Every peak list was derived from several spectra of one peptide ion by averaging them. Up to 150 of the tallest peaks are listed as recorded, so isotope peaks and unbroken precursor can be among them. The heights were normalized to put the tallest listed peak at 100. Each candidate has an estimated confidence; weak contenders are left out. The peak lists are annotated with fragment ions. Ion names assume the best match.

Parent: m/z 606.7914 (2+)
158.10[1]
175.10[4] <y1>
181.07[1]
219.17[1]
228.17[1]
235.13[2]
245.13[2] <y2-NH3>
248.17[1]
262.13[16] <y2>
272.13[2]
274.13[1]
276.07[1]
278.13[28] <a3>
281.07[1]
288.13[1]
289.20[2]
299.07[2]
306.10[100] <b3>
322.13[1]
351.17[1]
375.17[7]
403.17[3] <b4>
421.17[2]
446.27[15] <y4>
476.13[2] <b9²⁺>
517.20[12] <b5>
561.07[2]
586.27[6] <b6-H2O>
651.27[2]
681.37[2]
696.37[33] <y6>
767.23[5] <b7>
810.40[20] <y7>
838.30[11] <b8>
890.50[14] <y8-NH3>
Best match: Q(pyro)GHPNSYALSR
Posterior probability: 99%
Competing matches: none
PTMs: cyclisation to pyroglutamate on Q1
From protein: Solute carrier family 35 member E1 (Slc35e1, P0C6B1)
Position in protein: 396-406

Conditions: The sample originates from Rattus norvegicus. Fragmented using CID. Expect fragment mass errors of up to 0.5 m/z.